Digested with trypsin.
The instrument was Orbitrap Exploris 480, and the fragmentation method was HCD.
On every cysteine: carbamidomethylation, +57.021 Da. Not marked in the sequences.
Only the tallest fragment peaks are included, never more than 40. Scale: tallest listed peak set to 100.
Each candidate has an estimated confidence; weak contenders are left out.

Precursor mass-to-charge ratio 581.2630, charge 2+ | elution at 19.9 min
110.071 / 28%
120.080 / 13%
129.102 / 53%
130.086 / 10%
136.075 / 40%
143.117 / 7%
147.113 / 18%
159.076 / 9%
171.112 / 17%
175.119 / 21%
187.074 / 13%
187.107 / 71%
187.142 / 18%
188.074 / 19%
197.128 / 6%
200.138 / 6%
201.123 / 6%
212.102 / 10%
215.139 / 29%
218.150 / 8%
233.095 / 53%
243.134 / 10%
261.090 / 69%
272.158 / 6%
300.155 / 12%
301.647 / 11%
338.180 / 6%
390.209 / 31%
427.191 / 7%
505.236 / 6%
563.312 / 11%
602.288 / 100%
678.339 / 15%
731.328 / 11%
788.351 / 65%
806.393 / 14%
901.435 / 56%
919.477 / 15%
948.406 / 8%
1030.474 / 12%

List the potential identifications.
  MELGEPDASGR - 99%

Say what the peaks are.
- 143.117: LG-CO internal
- 159.076: AS internal
- 171.112: LG internal
- 175.119: y1
- 215.139: EL-CO internal
- 233.095: a2
- 243.134: EL internal
- 261.090: b2
- 300.155: ELG internal
- 301.647: y6 2+
- 390.209: y4
- 505.236: y5
- 602.288: y6
- 731.328: y7
- 788.351: y8
- 901.435: y9
- 1030.474: y10

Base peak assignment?
What appears at m/z 602.288 is y6, namely the last 6 residues (PDASGR), charge 1+.

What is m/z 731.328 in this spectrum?
Ion: y7. m/z: 731.328. Corresponds to the last 7 residues (EPDASGR), charge 1+.

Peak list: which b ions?
b2.